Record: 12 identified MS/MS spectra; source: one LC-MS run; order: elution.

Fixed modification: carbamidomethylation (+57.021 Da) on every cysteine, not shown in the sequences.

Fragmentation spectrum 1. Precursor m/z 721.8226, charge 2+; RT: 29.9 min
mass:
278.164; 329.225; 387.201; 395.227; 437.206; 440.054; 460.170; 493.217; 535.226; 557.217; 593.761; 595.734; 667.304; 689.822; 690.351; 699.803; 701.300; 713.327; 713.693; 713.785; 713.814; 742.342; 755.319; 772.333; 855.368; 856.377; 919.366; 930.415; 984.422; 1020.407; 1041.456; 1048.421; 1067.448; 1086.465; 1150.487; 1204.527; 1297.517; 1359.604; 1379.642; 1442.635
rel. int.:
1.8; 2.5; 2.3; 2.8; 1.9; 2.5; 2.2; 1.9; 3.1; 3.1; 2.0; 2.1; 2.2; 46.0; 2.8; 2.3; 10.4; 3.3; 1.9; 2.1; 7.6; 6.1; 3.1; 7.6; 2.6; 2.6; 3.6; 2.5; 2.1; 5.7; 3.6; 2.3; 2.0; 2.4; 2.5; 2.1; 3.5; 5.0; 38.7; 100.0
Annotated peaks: 395.23: y3; 742.34: y6; 701.30: b5; 772.33: b6; 919.37: b7; 1048.42: b8; 755.32: b6-NH3; 855.37: b7-CH4SO; 689.82: prec-CH4SO(2+); 1442.64: prec; 856.38: b7-CH4SO M+1
Best match: RQDWDAM[Oxidation]ETFK, 90%

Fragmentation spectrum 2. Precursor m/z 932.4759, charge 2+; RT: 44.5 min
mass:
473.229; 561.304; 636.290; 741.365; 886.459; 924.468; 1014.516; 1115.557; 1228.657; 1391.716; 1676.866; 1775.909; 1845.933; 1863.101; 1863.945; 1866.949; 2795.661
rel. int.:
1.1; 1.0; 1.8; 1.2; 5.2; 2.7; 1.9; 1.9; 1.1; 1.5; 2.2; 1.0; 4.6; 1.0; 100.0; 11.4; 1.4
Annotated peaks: 561.30: y4; 886.46: y7; 1014.52: y8; 1115.56: y9; 1228.66: y10; 1391.72: y11; 473.23: b5; 636.29: b6; 1863.95: prec
Best match: STGNLYLTQPLDREEK, 90%

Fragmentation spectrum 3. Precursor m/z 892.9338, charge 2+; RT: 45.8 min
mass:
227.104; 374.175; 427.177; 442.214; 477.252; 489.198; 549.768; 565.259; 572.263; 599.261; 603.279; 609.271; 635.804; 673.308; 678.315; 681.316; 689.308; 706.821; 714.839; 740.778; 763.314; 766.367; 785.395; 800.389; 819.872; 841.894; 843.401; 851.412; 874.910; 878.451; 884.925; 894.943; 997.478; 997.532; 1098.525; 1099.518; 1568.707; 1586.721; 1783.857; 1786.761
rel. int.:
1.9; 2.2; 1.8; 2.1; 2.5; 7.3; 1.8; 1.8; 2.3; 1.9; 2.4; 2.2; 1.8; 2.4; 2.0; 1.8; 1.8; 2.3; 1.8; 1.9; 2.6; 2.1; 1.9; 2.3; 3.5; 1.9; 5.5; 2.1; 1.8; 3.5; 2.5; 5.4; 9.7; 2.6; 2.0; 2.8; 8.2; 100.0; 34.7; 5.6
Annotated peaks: 477.25: y4; 843.40: y7; 997.48: y9; 1098.53: y10; 549.77: y10(2+); 1586.72: y14; 819.87: b15(2+); 689.31: y6-NH3; 442.21: y8-NH3(2+); 1568.71: y14-H2O; 489.20: internal-PEFD
Best match: VVPEFDTPGHTQSWGK, 90%

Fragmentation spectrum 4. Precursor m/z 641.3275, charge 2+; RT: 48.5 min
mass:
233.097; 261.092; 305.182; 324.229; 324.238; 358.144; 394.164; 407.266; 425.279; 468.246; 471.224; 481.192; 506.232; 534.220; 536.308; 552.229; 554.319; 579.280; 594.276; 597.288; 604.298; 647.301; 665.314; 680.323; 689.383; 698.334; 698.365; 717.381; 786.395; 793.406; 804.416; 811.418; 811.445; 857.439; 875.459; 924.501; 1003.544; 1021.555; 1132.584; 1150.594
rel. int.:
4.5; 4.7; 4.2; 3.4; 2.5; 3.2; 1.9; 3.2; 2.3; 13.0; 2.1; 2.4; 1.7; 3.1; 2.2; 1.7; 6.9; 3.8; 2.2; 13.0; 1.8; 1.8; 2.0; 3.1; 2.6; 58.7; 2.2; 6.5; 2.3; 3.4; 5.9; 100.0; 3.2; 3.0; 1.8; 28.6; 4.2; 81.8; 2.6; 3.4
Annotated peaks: 305.18: y3; 468.25: y4; 597.29: y5; 698.33: y6; 811.42: y7; 924.50: y8; 1021.56: y9; 1150.59: y10; 261.09: b2; 358.14: b3; 471.22: b4; 579.28: y5-H2O; 680.32: y6-H2O; 793.41: y7-H2O; 1003.54: y9-H2O; 1132.58: y10-H2O; 233.10: a2; 324.23: internal-PII; 481.19: internal-TEYS; 554.32: internal-PIITE; 717.38: internal-PIITEY
Best match: MEPIITEYSAK, 99%

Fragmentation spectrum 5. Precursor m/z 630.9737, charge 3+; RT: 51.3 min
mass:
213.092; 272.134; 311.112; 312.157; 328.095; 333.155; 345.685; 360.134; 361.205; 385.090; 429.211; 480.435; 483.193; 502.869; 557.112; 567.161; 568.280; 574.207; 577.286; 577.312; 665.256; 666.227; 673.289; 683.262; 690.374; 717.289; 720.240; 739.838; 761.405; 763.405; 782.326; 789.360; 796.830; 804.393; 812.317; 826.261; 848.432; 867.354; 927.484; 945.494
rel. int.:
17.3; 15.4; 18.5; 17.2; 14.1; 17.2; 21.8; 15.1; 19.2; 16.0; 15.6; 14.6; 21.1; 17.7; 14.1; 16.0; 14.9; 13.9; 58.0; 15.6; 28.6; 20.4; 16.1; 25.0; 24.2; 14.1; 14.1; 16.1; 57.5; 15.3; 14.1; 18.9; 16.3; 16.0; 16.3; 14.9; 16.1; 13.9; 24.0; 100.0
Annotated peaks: 361.21: y3; 577.29: y5; 690.37: y6; 345.69: y6(2+); 761.41: y7; 848.43: y8; 945.49: y9; 927.48: y9-H2O
Best match: FVQEVDNNPSALSEVDK, 90%

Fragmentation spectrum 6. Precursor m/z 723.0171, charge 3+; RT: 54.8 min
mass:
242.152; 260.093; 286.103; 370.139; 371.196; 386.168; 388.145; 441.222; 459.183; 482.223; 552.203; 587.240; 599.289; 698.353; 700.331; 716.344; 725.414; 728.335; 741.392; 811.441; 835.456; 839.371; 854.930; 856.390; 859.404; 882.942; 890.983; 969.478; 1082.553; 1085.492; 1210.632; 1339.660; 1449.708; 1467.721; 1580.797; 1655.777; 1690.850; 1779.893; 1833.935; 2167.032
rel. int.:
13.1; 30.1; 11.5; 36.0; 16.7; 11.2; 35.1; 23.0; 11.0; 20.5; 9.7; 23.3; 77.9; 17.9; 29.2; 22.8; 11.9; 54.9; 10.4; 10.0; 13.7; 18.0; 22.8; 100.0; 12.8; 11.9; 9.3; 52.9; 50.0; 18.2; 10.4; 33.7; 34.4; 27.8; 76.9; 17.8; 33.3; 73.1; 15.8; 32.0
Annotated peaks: 441.22: y3; 599.29: y5; 728.34: y6; 856.39: y7; 969.48: y8; 1082.55: y9; 1210.63: y10; 1339.66: y11; 1467.72: y12; 1580.80: y13; 854.93: y14(2+); 1779.89: y15; 388.15: b5; 459.18: b6; 587.24: b7; 700.33: b8; 1085.49: b11; 1655.78: b16; 839.37: y7-NH3; 1449.71: y12-H2O; 1690.85: y14-H2O; 1833.94: y16-NH3; 370.14: b5-H2O; 2167.03: prec; 386.17: internal-QEQ
Best match: SGDGAAQLQEQLLQESAEHR, 99%

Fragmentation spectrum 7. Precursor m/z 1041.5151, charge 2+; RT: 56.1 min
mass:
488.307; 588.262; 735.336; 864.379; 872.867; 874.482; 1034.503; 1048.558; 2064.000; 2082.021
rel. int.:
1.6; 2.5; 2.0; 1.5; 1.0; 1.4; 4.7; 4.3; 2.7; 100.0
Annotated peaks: 488.31: y4; 874.48: y8; 1048.56: y10; 588.26: b5; 735.34: b6; 864.38: b7; 2082.02: prec
Best match: NTDKEFEAVSSGTEVELVK, 90%

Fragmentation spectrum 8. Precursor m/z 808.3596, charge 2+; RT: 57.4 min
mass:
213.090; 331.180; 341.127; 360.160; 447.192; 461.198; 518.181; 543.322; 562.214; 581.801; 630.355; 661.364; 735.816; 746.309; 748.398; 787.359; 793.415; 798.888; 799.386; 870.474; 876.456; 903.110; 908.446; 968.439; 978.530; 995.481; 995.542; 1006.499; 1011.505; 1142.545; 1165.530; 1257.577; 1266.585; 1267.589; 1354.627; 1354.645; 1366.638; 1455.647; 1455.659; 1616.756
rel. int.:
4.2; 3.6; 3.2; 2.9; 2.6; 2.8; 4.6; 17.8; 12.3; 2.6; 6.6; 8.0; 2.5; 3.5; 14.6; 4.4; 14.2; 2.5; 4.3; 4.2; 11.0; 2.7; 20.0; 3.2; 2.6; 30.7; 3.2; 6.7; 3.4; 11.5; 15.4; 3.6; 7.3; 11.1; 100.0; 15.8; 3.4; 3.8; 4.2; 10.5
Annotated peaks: 543.32: y5; 630.36: y6; 793.42: y7; 908.45: y8; 995.48: y9; 1142.55: y10; 1257.58: y11; 1354.63: y12; 1455.66: y13; 341.13: b3-H2O; 461.20: internal-TPDF; 562.21: internal-PDFSD
Best match: CTPDFSDYSPTIGR, 99%
Another precursor seems to contribute: FTVTCEQSGWTGIK, 2+, precursor 807.38. Ions: 661.36: y6; 748.40: y7; 876.46: y8; 1165.53: y10

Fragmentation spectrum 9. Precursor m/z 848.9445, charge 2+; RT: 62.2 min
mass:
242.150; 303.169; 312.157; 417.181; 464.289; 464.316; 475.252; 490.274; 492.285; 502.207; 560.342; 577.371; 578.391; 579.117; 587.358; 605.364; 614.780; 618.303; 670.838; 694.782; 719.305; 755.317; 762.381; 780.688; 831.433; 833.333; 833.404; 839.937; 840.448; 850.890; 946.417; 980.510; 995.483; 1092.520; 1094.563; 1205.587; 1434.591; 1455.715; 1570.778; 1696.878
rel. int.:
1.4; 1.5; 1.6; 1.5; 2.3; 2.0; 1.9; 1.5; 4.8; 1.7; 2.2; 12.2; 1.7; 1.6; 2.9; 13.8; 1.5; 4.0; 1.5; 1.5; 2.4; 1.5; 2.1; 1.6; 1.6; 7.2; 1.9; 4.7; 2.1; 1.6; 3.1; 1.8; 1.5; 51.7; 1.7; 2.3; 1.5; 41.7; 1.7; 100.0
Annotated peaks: 618.30: y5; 995.48: y8; 1092.52: y9; 1205.59: y10; 1455.72: y12; 492.29: b4; 605.36: b5; 980.51: b8; 475.25: b4-NH3; 587.36: b5-H2O; 464.29: a4; 577.37: a5; 839.94: prec-H2O(2+); 1696.88: prec
Best match: KISYIPYDVQDDLK, 90%

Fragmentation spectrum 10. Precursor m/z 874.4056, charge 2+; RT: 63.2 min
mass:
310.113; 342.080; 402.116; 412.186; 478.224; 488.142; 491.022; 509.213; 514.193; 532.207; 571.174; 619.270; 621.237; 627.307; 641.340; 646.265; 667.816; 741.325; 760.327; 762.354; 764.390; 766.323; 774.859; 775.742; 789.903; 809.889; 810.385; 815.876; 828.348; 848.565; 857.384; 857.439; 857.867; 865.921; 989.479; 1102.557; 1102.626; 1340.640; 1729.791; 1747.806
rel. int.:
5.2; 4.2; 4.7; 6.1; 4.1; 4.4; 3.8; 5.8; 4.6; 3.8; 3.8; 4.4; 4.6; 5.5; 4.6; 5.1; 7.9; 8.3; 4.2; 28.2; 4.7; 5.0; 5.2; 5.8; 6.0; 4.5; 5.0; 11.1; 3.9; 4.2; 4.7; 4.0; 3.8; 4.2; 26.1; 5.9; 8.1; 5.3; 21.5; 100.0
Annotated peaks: 478.22: y4; 762.35: y6; 989.48: y8; 1102.56: y9; 809.89: y13(2+); 532.21: b4; 514.19: b4-H2O; 741.33: b6-H2O; 1747.81: prec; 810.39: y13(2+) M+1
Best match: ECELNINIFHTSDR, 90%

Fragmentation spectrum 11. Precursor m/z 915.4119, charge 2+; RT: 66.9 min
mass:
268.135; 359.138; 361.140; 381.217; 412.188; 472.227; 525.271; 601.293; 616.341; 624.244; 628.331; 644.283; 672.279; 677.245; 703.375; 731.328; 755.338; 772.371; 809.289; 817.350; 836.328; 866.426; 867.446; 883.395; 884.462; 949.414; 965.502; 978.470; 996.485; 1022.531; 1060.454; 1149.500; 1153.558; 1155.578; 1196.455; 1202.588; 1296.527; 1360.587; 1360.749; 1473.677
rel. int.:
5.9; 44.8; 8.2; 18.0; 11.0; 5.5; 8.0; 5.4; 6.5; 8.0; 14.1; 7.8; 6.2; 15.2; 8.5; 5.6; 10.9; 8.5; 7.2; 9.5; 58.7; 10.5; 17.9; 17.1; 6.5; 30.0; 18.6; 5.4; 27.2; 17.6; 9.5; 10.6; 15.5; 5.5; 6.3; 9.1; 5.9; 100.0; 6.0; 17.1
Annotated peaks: 616.34: y5; 703.38: y6; 866.43: y7; 965.50: y8; 1022.53: y9; 1153.56: y10; 677.25: b6; 1196.46: b11-H2O
Best match: DMTEAEMGVYSVEVNR, 90%

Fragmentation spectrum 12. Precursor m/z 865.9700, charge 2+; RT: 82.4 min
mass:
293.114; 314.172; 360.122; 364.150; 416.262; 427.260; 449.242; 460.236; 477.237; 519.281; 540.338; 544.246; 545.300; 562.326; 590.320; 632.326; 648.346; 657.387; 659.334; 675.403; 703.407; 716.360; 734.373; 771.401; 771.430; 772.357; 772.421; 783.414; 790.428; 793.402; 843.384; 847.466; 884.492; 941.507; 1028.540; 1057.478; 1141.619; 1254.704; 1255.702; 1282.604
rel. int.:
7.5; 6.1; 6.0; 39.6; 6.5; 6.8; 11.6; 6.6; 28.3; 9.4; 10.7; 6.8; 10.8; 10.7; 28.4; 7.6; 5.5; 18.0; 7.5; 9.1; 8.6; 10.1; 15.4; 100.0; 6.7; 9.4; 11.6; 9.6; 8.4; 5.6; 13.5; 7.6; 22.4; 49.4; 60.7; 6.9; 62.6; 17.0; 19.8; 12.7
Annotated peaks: 416.26: y4; 545.30: y5; 771.40: y7; 884.49: y8; 941.51: y9; 1028.54: y10; 1141.62: y11; 1254.70: y12; 293.11: b2; 364.15: b3; 477.24: b4; 590.32: b5; 703.41: b6; 790.43: b7; 847.47: b8; 675.40: y13-H2O(2+); 772.42: b7-H2O; 449.24: a4; 562.33: a5; 314.17: internal-EAL; 1255.70: y12 M+1
Best match: YEALLLSGLPEEGLAR, 99%

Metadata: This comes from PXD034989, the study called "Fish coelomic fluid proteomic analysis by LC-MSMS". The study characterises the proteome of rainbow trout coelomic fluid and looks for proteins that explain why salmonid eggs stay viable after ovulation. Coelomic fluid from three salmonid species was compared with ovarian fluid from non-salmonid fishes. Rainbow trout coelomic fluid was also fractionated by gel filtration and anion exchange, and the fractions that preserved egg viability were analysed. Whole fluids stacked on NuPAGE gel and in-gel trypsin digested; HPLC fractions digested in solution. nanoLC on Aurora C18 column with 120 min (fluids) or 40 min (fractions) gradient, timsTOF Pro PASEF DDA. Digestion was done with trypsin. Instrument | timsTOF Pro.